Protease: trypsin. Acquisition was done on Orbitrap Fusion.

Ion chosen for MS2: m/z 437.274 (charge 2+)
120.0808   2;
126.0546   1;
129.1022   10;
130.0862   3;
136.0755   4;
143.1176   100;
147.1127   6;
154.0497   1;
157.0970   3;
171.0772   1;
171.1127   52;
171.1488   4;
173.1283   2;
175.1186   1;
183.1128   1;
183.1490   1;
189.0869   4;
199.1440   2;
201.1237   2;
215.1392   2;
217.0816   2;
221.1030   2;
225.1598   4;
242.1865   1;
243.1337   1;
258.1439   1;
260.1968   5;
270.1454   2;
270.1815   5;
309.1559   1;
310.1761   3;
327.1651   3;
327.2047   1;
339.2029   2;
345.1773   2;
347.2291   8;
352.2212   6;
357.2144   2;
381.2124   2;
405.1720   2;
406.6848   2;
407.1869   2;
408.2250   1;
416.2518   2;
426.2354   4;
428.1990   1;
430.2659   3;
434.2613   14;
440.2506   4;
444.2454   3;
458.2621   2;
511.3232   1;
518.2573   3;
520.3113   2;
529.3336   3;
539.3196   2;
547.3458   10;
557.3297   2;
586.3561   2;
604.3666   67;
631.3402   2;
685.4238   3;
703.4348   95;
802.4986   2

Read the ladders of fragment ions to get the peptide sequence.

The precursor ion at m/z 437.274 carries charge 2+, so its neutral mass is 872.533 Da.

y series, read from the C-terminus, beginning at water plus a proton (19.018):
y1 147.1127: +128.0949 = K
y2 260.1968: +113.0841 = L/I
y3 347.2291: +87.0323 = S
y4 434.2613: +87.0322 = S
y5 547.3458: +113.0845 = L/I
y6 604.3666: +57.0208 = G
y7 703.4348: +99.0682 = V
y8 802.4986: +99.0638 = V
Difference between MH+ and the last y ion: 71.04 = A

Starting from a proton (1.007), the b series reads from the N-terminus:
b2 171.1127: +170.1054 = a gap that may be A + V, or G + L/I (this step gives no order)
b3 270.1815: +99.0688 = V
b4 327.2047: +57.0232 = G

For the matched peptide, AVVGLSSLK, the calculated mass is 872.533 Da. The steps do not tell L from I, so the letters chosen there are not shown by the ladders.

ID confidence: very high, 99%
Matched peaks:
m/z 143.1176: a2
m/z 703.4348: y7
m/z 604.3666: y6
m/z 171.1127: b2
m/z 434.2613: y4
m/z 547.3458: y5
m/z 129.1022: y1-H2O
m/z 347.2291: y3
m/z 352.2212: y7++
m/z 147.1127: y1
m/z 260.1968: y2
m/z 270.1815: b3
m/z 171.1488: VV-CO internal
m/z 685.4238: y7-H2O
m/z 157.0970: VG internal
m/z 529.3336: y5-H2O
m/z 130.0862: y1-NH3
m/z 201.1237: LS internal
m/z 416.2518: y4-H2O
m/z 173.1283: LS-CO internal
m/z 345.1773: GLSS internal
m/z 586.3561: y6-H2O
m/z 199.1440: VV internal
m/z 357.2144: VGLS internal
m/z 802.4986: y8
m/z 327.2047: b4
m/z 258.1439: GLS internal
m/z 242.1865: a3
m/z 183.1128: LS-H2O internal